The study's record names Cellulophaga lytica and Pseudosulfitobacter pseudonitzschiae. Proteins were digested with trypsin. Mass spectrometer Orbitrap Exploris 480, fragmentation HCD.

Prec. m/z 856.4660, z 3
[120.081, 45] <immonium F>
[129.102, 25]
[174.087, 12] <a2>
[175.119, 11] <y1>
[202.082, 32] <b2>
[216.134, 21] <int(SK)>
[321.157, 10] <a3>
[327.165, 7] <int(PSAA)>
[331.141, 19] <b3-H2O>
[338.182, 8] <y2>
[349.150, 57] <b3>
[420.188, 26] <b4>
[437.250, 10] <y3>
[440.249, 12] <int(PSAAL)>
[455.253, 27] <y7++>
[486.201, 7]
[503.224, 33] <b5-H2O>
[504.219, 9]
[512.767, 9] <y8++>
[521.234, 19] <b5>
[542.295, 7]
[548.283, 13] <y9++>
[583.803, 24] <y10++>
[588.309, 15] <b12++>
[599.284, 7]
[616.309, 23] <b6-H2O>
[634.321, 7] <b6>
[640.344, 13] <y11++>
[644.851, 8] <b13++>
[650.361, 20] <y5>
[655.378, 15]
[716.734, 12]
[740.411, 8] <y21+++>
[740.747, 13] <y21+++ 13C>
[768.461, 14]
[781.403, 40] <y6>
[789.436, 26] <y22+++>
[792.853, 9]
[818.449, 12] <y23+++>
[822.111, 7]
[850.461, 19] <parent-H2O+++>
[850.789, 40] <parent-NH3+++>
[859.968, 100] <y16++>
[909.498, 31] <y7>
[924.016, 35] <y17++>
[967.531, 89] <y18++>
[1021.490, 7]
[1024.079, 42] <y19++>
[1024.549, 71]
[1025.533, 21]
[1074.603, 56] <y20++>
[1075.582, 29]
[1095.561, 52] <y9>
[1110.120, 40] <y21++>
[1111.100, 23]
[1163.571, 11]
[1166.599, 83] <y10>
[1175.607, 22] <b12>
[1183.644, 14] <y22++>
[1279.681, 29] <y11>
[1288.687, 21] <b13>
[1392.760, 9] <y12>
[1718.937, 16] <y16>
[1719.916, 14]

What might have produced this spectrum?
NSFATISKPSAALIAADKMNVVYR
Estimated probability: 0.99